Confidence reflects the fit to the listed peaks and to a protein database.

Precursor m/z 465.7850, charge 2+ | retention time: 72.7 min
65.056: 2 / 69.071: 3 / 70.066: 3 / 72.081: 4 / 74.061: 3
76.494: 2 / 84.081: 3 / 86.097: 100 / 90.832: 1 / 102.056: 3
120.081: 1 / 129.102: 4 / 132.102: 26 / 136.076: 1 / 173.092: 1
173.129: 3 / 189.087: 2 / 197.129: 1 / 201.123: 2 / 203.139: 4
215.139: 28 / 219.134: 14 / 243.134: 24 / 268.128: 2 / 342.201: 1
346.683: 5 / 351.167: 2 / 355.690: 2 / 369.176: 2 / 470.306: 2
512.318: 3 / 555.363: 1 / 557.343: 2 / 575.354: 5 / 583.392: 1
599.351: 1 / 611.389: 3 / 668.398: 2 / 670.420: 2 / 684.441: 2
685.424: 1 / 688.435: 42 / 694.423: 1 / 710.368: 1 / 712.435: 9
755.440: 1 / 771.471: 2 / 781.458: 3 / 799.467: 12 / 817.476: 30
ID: IELRVTSL [99%]
Elemental formula: C41H75N11O13; Monoisotopic mass: 929.5546 Da; Precursor mass error: +0.9 ppm; Intensity explained: 87%; Protein: Nuclear pore complex protein Nup205 (NUP205, Q92621); Taxon: Homo sapiens; Measured neutral mass: 929.555 Da; Stretches of unproven order: none
Fragment ions: 72.081 imm. V; 74.061 imm. T; 86.097 imm. L/I; 102.056 imm. E; 132.102 y1; 189.087 internal TS; 201.123 y2-H2O; 215.139 a2; 219.134 y2; 243.134 b2; 470.306 internal LRVT; 512.318 b4; 557.343 y5-H2O; 575.354 y5; 583.392 a5; 611.389 b5; 670.420 y6-H2O; 684.441 a6; 688.435 y6; 694.423 b6-H2O; 712.435 b6; 771.471 a7; 781.458 b7-H2O; 799.467 b7; 817.476 y7

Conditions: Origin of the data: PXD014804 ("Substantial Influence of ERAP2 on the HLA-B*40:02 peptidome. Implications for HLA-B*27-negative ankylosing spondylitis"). The origin of the sample is Homo sapiens. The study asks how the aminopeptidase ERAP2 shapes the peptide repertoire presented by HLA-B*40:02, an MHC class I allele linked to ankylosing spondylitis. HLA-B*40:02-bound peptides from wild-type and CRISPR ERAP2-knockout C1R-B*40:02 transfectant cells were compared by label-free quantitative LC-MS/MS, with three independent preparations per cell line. The analysis was done without digesting the sample with a protease. Acquired on Q Exactive with HCD.